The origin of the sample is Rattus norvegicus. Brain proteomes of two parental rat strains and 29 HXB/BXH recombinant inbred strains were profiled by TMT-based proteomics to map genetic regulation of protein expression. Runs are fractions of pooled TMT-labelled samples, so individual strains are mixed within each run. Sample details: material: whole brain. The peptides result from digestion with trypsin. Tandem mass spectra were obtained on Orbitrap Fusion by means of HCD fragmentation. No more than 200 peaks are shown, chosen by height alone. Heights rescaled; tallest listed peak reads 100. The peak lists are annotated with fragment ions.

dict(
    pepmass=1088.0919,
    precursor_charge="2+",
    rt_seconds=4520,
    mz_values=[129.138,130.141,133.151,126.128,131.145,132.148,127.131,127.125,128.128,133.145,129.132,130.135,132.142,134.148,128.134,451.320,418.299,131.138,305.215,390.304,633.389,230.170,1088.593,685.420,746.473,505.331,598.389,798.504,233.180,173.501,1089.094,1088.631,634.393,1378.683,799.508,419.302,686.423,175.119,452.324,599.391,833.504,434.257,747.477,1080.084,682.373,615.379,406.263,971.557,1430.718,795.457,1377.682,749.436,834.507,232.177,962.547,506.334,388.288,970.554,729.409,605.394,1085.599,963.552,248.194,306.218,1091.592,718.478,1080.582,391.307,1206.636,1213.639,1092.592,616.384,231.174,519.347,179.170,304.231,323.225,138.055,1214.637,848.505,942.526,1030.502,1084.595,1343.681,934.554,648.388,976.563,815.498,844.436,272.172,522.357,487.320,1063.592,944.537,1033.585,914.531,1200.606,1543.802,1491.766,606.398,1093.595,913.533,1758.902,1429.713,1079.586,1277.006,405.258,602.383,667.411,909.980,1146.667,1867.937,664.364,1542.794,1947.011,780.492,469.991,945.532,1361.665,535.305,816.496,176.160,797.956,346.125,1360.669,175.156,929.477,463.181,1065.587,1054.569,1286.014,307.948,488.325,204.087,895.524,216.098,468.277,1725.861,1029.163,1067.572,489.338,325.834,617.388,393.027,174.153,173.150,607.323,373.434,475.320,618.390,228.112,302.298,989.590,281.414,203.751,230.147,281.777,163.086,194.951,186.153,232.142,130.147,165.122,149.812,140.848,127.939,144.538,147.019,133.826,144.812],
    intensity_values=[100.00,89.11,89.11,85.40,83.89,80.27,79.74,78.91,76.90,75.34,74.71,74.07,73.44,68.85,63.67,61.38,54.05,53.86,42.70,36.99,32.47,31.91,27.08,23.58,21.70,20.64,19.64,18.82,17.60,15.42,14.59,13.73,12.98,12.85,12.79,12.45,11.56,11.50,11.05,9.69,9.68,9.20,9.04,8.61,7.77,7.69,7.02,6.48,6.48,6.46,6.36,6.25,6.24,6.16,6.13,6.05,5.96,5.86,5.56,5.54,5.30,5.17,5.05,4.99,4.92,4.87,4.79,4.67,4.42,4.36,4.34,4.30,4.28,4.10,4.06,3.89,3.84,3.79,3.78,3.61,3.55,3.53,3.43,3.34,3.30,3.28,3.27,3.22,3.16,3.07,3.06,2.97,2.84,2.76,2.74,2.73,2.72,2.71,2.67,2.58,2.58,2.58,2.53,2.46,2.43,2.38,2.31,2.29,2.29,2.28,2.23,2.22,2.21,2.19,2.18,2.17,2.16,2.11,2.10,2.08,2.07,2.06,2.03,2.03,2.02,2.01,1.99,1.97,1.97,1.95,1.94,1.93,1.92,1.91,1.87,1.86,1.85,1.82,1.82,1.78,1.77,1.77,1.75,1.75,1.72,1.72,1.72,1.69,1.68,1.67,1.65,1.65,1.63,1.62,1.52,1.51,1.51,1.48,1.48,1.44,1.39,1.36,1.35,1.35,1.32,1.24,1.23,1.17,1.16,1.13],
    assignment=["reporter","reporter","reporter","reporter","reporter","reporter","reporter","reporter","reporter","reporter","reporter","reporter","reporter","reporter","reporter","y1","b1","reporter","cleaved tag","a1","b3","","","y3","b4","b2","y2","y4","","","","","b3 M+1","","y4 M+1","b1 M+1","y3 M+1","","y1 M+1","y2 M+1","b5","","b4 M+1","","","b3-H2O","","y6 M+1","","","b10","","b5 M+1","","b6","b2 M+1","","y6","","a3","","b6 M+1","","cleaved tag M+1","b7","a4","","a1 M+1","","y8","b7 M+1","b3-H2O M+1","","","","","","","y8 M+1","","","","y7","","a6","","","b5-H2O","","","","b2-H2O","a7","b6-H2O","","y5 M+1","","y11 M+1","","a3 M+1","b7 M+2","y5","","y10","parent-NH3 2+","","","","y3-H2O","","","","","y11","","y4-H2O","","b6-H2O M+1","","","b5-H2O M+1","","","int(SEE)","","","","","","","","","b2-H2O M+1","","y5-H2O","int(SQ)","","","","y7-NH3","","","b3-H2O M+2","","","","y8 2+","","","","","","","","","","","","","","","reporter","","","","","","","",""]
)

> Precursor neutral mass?
The expression (m/z − 1.00728) × 2 evaluates to 2174.169 Da.

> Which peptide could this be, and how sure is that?
[TMTpro]-ISQLSEENGDLSFK[TMTpro]
How sure: 99%
Could also be: none in contention